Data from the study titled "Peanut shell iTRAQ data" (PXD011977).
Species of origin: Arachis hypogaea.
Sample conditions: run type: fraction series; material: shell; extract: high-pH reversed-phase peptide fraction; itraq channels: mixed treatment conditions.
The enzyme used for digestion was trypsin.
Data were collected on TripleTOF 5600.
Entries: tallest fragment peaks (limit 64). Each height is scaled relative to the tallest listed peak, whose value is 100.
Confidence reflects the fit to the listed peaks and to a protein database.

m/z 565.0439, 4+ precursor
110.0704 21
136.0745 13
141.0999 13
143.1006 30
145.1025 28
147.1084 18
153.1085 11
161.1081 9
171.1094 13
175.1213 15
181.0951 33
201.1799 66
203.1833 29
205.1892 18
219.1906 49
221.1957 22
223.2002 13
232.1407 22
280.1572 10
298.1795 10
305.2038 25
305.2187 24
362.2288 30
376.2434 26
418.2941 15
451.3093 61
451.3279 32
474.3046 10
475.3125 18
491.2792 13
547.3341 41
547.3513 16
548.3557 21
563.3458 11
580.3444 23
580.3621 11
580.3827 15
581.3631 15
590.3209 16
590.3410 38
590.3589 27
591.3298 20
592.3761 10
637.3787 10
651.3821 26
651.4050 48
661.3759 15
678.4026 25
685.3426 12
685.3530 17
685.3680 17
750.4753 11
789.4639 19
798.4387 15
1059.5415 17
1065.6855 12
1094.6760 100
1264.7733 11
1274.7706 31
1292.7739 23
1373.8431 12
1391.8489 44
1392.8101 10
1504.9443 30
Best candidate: (itraq8)-AN(deam)GHIFNVGNPNNEVTVR (prob. 0.55)
Precursor neutral mass: 2256.146 Da
Peak assignments: 175.1213 y1, 474.3046 y4, 376.2434 b1, 491.2792 b2, 685.3530 b4, 798.4387 b5, 1059.5415 b7, 110.0704 immonium H